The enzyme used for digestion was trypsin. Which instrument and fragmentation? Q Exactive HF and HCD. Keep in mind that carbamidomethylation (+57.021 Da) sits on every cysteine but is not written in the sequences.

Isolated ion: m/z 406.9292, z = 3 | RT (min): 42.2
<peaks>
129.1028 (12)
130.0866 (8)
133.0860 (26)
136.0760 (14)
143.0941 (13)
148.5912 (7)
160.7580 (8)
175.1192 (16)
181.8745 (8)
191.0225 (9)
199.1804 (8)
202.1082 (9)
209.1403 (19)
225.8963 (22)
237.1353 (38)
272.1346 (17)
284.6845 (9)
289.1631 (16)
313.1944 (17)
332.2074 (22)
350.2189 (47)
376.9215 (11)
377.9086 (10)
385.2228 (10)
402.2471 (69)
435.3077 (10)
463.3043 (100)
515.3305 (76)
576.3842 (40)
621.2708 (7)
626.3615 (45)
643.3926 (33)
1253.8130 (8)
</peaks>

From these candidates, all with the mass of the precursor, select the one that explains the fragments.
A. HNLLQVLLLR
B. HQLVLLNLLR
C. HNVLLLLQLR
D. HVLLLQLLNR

D, HVLLLQLLNR.

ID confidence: 0.99
Fragment annotation: 175.1192 = y1; 289.1631 = y2; 402.2471 = y3; 515.3305 = y4; 643.3926 = y5; 237.1353 = b2; 350.2189 = b3; 463.3043 = b4; 576.3842 = b5; 272.1346 = y2-NH3; 385.2228 = y3-NH3; 626.3615 = y5-NH3; 332.2074 = b3-H2O; 209.1403 = a2; 435.3077 = a4